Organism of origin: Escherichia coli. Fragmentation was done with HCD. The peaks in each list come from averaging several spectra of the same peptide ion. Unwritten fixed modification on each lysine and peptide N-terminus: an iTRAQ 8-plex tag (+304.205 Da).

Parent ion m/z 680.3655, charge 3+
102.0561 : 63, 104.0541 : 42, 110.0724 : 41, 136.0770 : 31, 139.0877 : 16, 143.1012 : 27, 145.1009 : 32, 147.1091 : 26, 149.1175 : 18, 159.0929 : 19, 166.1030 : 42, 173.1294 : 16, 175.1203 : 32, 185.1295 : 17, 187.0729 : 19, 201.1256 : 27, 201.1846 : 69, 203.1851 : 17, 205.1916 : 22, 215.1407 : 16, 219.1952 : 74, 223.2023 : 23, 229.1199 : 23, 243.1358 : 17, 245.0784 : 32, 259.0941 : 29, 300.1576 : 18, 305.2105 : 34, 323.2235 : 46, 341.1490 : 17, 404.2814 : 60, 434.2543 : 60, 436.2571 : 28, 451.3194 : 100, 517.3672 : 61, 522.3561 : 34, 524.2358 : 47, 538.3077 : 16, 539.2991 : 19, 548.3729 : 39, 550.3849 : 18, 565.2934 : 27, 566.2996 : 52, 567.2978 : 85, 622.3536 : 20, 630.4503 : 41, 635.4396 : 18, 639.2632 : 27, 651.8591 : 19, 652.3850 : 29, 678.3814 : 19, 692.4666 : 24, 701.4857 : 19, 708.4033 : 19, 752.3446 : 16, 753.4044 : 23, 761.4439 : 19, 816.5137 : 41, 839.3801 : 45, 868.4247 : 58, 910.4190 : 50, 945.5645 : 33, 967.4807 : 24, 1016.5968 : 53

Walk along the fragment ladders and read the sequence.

Precursor m/z 680.3655, charge 3+, neutral mass 2038.075 Da.

y series, read from the C-terminus, starting from water plus a proton (19.018):
y1 175.1203: +156.1025 = R
y? 524.2358: +349.1155 = a gap, not read here
y? 639.2632: +115.0274 = D
y? 752.3446: +113.0814 = L/I
y? 839.3801: +87.0355 = S
y? 910.4190: +71.0389 = A
End of the y ladder to MH+: 1128.66 = a gap, not read here

b fragments, read from the N-terminus, starting with one proton (1.007):
b1 404.2814: +403.2741 = V with the terminal +304.21
b2 517.3672: +113.0858 = L/I
b3 630.4503: +113.0831 = L/I
b4 701.4857: +71.0354 = A
b5 816.5137: +115.0280 = D
b6 945.5645: +129.0508 = E
b7 1016.5968: +71.0323 = A

Across the two ladders, b 1016.5968 to the complement of y 910.4190: 113.07 = L/I

From these steps alone: VLLADEALASLD(349.1155 Da)R. L is written for L/I.

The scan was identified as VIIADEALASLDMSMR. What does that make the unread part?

349.1155 = MSM (calculated 349.113)
Whole peptide: calculated 2038.075 Da, measured 2038.075.

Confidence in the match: 99%
Fragment matches: 175.1203 -> y1, 524.2358 -> y4, 639.2632 -> y5, 752.3446 -> y6, 839.3801 -> y7, 910.4190 -> y8, 404.2814 -> b1, 517.3672 -> b2, 630.4503 -> b3, 701.4857 -> b4, 816.5137 -> b5, 945.5645 -> b6, 1016.5968 -> b7, 300.1576 -> int IAD, 102.0561 -> imm(E), 104.0541 -> imm(M), 305.2105 -> cleaved tag